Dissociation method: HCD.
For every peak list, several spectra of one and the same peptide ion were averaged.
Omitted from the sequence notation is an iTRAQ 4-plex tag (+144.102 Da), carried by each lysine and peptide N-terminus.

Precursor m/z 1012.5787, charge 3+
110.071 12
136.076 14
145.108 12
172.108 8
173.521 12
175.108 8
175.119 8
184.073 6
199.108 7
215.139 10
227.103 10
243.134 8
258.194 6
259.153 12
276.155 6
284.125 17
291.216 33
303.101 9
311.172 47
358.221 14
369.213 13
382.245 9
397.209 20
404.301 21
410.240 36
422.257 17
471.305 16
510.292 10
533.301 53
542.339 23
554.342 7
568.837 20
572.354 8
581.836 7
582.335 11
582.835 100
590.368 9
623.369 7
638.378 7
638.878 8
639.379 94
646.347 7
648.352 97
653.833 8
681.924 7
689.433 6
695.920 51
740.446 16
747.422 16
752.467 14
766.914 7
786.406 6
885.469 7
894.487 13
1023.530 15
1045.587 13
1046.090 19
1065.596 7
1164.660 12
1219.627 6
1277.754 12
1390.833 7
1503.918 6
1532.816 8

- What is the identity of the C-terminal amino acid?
  Lysine, written K.

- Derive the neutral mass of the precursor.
  Neutral mass = 3 × (m/z − 1.00728) = 3034.714 Da.

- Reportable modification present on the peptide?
  None to report.

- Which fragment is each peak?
  * 291.216 = y1 +K
* 422.257 = y2 +M
* 276.155 = y3²⁺ +E
* 648.352 = y4 +P
* 747.422 = y5 +V
* 894.487 = y6 +F
* 1023.530 = y7 +E
* 1532.816 = y12
* 766.914 = y12²⁺
* 1065.596 = b7
* 533.301 = b7²⁺
* 1164.660 = b8 +V
* 582.835 = b8²⁺
* 1277.754 = b9 +I
* 639.379 = b9²⁺
* 1390.833 = b10 +L
* 695.920 = b10²⁺
* 1503.918 = b11 +L
* 752.467 = b11²⁺
* 199.108 = int. PE-CO
* 215.139 = int. IE-CO
* 227.103 = int. PE
* 243.134 = int. IE
* 284.125 = int. PEG
* 397.209 = int. LPEG
* 510.292 = int. PEGLI
* 136.076 = immonium Y
* 145.108 = tag ion

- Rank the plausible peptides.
  SLNKNYGVILLPEGLIEFVPEMK (prob. 99%)

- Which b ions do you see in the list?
  b7, b8, b9, b10 and b11.

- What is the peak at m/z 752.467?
  Identity of m/z 752.467: b11²⁺ - the first 11 residues (SLNKNYGVILL), charge 2+.

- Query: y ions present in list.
  y1, y2, y3, y4, y5, y6, y7 and y12.